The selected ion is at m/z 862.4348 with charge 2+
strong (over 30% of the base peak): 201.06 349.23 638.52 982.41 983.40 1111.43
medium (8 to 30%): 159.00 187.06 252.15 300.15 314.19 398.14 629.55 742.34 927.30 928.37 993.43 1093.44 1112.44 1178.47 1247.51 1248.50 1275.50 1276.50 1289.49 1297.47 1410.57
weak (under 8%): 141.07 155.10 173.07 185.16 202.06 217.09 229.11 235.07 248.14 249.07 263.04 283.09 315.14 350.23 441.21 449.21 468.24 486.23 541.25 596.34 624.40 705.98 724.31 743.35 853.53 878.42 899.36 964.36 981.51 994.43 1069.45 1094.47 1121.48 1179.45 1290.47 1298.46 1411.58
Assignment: AELYK(+8.01)EPTNEELNR(+10.01)
Posterior probability: 0.99
Modified residues: a heavy SILAC label on K5 and a heavy SILAC label on R14
Chemical formula: C61[13C]12H116N14[15N]6O27
Theoretical neutral mass: 1722.8543 Da
Cleavages seen: 7 of 13
Protein: Nucleolar protein 6 (NOL6, Q9H6R4)
Position in protein: 58-71
Matched peaks: 982.41 -> y8, 201.06 -> b2, 1111.43 -> y9, 983.40 -> y8 isotope, 314.19 -> b3, 1247.51 -> y10, 1112.44 -> y9 isotope, 742.34 -> b6, 1248.50 -> y10 isotope, 1093.44 -> y9-H2O, 1410.57 -> y11, 624.40 -> y10^2, 185.16 -> y1, 743.35 -> b6 isotope, 705.98 -> y11^2, 449.21 -> a4, 853.53 -> precursor-H2O^2, 964.36 -> y8-H2O, 541.25 -> y4, 173.07 -> a2, 1411.58 -> y11 isotope, 724.31 -> b6-H2O, 596.34 -> b5-NH3

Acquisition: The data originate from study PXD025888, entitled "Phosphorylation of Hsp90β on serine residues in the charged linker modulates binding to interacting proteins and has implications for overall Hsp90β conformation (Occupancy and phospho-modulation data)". Sample organism: Homo sapiens. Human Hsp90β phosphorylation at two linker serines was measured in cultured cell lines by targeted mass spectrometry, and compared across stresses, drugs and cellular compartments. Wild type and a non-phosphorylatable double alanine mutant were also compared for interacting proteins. Spectrometer: Orbitrap Fusion. Fragment m/z values are accurate only to about 0.5.